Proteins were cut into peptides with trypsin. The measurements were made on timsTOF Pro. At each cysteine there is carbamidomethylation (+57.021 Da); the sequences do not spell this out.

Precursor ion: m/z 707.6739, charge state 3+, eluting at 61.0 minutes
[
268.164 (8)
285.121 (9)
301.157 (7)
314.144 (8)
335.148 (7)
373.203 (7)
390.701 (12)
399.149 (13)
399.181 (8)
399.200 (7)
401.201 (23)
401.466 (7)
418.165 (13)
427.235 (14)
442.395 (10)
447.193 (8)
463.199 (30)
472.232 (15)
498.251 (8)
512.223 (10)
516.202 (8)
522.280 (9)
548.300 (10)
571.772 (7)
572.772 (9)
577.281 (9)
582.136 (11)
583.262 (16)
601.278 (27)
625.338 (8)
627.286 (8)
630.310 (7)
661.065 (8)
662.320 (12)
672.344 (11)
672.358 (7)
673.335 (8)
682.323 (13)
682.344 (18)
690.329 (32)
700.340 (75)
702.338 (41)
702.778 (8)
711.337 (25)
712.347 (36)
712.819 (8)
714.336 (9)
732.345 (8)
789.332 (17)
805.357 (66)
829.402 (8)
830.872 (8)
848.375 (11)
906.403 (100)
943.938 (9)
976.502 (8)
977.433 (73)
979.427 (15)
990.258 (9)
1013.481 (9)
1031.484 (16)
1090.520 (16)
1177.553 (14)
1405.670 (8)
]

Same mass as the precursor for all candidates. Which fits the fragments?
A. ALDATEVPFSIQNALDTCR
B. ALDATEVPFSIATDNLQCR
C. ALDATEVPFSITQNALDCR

B, i.e. ALDATEVPFSIATDNLQCR.

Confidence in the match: 0.99
Fragment matches: 335.148 (y2), 463.199 (y3), 690.329 (y5), 805.357 (y6), 906.403 (y7), 977.433 (y8), 1090.520 (y9), 1177.553 (y10), 711.337 (y12^2), 472.232 (b5), 601.278 (b6), 700.340 (b7), 1031.484 (b10), 702.338 (y12-18^2), 583.262 (b6-18), 682.344 (b7-18), 1013.481 (b10-18), 373.203 (SIAT internal), 401.201 (LDAT internal)